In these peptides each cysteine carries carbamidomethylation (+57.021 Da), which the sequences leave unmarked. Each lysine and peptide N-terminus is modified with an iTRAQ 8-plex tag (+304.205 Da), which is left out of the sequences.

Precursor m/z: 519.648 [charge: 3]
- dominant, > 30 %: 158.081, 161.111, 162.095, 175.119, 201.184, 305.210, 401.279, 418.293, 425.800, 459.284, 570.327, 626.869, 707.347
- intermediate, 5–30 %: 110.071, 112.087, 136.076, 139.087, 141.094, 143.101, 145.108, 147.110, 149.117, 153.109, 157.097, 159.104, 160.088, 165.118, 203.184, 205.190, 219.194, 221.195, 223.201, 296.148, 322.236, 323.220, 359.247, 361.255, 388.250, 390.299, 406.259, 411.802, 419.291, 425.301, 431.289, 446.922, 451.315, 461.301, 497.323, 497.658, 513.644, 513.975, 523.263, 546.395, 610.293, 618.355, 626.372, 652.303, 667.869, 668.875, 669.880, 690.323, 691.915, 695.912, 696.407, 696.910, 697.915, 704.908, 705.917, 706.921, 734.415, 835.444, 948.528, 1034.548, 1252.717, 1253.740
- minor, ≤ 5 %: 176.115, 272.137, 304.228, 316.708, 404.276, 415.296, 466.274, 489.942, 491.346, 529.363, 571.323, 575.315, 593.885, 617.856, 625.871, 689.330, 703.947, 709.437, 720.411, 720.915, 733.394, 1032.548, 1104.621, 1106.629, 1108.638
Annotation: 707.347: y6, 425.800: b2^2, 418.293: b1, 570.327: y7^2, 175.119: y1, 305.210: intact tag, 513.975: parent-17^3, 690.323: y6-17, 513.644: parent-18^3, 610.293: y5, 691.915: b7^2, 390.299: a1, 112.087: imm(R-17), 523.263: y4, 689.330: y6-18, 272.137: y2-17
Candidate: LKPSSFNR (almost certain)
Modifications: only the fixed ones
Formula: C56[13C]14H117N19[15N]2O18
Calculated mass: 1555.9296 Da
Explained intensity: 27%
Cleavages seen: 5 of 7
Protein's organism: Phaeodactylum tricornutum
Neutral mass: 1555.922 Da
Residues whose order the peaks leave open: S5-N7

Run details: The sample originates from Phaeodactylum tricornutum. Conditions of this sample: material: cells. The protease used was trypsin. Measurements were performed with LTQ Orbitrap Velos as the instrument.